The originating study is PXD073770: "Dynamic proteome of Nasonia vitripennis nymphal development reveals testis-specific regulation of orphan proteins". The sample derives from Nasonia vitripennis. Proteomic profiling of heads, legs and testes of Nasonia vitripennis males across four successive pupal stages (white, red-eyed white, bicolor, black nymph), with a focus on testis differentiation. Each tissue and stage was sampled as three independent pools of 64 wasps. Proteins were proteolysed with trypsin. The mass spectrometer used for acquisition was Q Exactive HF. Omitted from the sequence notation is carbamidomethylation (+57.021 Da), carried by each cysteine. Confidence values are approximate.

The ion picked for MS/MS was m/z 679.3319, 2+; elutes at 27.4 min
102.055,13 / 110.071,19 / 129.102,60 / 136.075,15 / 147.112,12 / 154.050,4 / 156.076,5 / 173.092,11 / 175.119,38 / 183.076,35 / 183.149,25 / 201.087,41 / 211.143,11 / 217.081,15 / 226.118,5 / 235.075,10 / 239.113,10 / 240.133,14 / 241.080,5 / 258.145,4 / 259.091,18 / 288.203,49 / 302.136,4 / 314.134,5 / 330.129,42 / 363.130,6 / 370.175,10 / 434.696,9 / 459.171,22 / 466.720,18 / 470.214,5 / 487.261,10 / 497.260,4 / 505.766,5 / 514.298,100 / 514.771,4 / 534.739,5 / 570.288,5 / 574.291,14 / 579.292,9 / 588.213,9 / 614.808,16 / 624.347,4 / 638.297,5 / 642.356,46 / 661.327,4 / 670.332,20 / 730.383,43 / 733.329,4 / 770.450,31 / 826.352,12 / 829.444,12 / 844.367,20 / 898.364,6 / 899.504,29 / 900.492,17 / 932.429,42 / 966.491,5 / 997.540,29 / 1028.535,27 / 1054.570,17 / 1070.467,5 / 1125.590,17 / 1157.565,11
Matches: {"[Acetyl]-SAEEEKQPELR": "99%"}
Modified residues: acetylation on the N-terminus | Molecular formula: C56H92N16O23 | Calculated monoisotopic mass: 1356.6521 Da | Explained intensity: 54% | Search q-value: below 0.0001 | Protein's organism: Nasonia vitripennis | Precursor neutral mass: 1356.649 Da | Residues whose order the peaks leave open: P8-E9
Annotation:
514.298 → y4
288.203 → y2
642.356 → y5
330.129 → b3
201.087 → b2
175.119 → y1
183.076 → b2-H2O
770.450 → y6
1028.535 → y8
459.171 → b4
844.367 → b7
670.332 → p-H2O(2+)
259.091 → EE internal
614.808 → y10(2+)
240.133 → EK-H2O internal
102.055 → a1
826.352 → b7-H2O
173.092 → a2
579.292 → y9(2+)
588.213 → b5
570.288 → y9-H2O(2+)
226.118 → QP internal
505.766 → y8-H2O(2+)
1070.467 → b9
241.080 → EE-H2O internal
258.145 → EK internal
624.347 → y5-H2O
302.136 → a3
514.771 → y8(2+)